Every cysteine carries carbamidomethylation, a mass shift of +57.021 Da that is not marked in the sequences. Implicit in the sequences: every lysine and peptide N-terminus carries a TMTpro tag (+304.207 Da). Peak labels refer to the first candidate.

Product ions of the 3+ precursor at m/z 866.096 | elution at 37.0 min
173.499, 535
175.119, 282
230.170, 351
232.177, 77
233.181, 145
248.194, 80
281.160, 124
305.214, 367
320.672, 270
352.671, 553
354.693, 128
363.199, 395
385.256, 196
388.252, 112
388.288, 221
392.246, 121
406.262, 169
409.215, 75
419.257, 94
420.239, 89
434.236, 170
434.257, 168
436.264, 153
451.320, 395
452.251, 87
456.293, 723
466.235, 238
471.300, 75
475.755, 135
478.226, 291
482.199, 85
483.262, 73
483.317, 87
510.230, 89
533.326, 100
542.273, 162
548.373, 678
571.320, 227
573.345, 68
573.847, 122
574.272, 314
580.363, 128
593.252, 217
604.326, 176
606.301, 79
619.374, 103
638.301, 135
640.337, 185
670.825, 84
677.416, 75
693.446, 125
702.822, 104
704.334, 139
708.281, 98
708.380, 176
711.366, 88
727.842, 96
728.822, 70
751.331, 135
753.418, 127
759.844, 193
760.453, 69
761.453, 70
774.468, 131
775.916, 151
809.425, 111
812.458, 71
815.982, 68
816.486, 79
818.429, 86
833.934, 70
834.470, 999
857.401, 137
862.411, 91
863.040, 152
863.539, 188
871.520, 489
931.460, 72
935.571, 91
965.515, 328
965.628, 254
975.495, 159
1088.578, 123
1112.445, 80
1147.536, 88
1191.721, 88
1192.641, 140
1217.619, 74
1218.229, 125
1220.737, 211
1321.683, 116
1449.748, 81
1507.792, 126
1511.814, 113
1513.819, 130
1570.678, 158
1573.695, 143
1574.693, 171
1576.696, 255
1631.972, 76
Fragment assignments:
- y1, 175.12
- tag ion, 305.21
- b3²⁺, 352.67
- y6²⁺, 354.69
- y3, 385.26
- b4²⁺, 409.22
- b1, 452.25
- y4, 456.29
- b5²⁺, 466.24
- y9²⁺, 483.26
- y5, 571.32
- b7²⁺, 574.27
- b8²⁺, 638.30
- b3-CH4SO, 640.34
- b9²⁺, 702.82
- b3, 704.33
- y6, 708.38
- b10-NH3²⁺, 751.33
- b4-CH4SO, 753.42
- b10²⁺, 759.84
- y7, 809.43
- b12-NH3²⁺, 857.40
- b5, 931.46
- y9, 965.52
- b7, 1147.54
- y11, 1192.64
- y12, 1321.68
- y13, 1449.75
Matches: {"M(ox)HDLNTDQENLVGTHDAPIR": "99%"}
Molecular formula: C102[13C]7H175N31[15N]2O38S | Theoretical neutral mass: 2595.2672 Da | Bond coverage: 15 of 19 | Protein match: BUB3 mitotic checkpoint protein (Bub3, A0A8I5ZYB5) | Taxon: Rattus norvegicus | Precursor neutral mass: 2595.266 Da | Residues whose order the peaks leave open: H2-D3, T6-D7, V12-G13, P18-I19

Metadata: Organism(s): Rattus norvegicus. Experimental condition: material: whole brain. Digestion protease: trypsin. Measured on Orbitrap Fusion (HCD).